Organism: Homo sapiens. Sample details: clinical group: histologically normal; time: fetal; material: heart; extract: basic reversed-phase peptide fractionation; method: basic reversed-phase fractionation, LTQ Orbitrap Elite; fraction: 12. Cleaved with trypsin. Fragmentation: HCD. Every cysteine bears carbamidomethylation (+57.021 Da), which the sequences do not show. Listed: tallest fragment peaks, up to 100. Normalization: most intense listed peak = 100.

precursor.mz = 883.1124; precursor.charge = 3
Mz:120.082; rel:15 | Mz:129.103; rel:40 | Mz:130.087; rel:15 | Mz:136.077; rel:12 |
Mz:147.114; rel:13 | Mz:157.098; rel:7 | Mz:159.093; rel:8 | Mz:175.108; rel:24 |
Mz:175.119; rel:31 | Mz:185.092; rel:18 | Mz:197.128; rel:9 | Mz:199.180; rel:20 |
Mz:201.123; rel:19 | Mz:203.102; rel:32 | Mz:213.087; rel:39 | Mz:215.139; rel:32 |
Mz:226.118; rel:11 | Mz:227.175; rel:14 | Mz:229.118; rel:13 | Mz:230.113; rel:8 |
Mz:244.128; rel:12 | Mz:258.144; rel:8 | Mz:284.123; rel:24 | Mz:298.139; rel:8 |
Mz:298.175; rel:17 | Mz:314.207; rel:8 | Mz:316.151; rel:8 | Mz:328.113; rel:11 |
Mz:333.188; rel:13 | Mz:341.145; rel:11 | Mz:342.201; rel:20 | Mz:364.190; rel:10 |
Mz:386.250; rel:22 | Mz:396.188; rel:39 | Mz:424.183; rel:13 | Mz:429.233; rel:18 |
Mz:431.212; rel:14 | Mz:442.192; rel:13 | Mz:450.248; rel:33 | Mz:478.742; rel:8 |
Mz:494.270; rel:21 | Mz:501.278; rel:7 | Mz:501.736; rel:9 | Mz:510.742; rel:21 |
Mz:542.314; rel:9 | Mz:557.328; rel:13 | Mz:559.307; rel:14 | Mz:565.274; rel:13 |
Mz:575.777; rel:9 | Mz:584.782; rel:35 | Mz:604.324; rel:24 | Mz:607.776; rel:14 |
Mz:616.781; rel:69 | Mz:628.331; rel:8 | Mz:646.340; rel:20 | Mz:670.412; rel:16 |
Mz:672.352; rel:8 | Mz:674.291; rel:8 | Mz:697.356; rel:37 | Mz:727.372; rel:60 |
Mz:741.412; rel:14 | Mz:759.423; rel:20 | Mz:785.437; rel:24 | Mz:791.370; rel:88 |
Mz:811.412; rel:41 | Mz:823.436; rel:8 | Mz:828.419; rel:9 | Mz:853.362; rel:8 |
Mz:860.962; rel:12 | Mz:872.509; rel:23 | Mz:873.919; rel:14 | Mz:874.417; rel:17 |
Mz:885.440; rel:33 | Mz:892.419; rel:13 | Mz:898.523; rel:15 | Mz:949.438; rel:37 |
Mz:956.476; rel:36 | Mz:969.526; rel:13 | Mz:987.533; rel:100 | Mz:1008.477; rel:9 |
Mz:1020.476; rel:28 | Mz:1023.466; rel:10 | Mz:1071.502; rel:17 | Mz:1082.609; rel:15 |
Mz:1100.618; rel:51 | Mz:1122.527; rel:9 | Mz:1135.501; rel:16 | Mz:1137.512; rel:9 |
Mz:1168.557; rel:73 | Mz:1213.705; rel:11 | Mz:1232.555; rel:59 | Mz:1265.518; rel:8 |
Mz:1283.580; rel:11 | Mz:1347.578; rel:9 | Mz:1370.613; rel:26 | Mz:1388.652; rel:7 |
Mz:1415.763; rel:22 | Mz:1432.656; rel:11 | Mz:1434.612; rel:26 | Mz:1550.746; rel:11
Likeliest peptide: TTLDKSLLDIISDPDAGTPEDKM[Oxidation]R
Reliability: firm
Modified residues: oxidation on M23
Chemical formula: C111H187N29O43S
Error: +3.6 ppm
Bond coverage: 19 of 23
Source protein: Sec1 family domain-containing protein 1 (SCFD1, Q8WVM8)
Protein positions: 432-455
What each peak is:
175.119  y1 +R
450.248  y3 +KM[Oxidation]
565.274  y4 +D
791.370  y6 +PE
396.188  y6²⁺
892.419  y7 +T
949.438  y8 +G
1020.476  y9 +A
510.742  y9²⁺
1135.501  y10 +D
1232.555  y11 +P
616.781  y11²⁺
1347.578  y12 +D
674.291  y12²⁺
1434.612  y13 +S
203.102  b2 +TT
431.212  b4 +LD
559.307  b5 +K
646.340  b6 +S
759.423  b7 +L
872.509  b8 +L
987.533  b9 +D
494.270  b9²⁺
1100.618  b10 +I
1213.705  b11 +I
1415.763  b13 +SD
386.250  y3-CH4SO
501.278  y4-CH4SO
727.372  y6-CH4SO
364.190  y6-CH4SO²⁺
828.419  y7-CH4SO
885.440  y8-CH4SO
956.476  y9-CH4SO
478.742  y9-CH4SO²⁺
501.736  y9-H2O²⁺
1071.502  y10-CH4SO
1168.557  y11-CH4SO
584.782  y11-CH4SO²⁺
607.776  y11-H2O²⁺
1283.580  y12-CH4SO
1370.613  y13-CH4SO
185.092  b2-H2O
298.175  b3-H2O
628.331  b6-H2O
741.412  b7-H2O
969.526  b9-H2O
1082.609  b10-H2O
175.108  a2
197.128  internal TL-H2O
199.180  internal LL-CO
201.123  internal SL
213.087  internal DP
215.139  internal TL
227.175  internal LL
229.118  internal LD
230.113  internal AGT
244.128  internal DK
284.123  internal PDA
298.139  internal ISD-H2O
314.207  internal SLL
316.151  internal ISD
328.113  internal DPD
341.145  internal PDAG
342.201  internal LLD
429.233  internal SLLD
442.192  internal PDAGT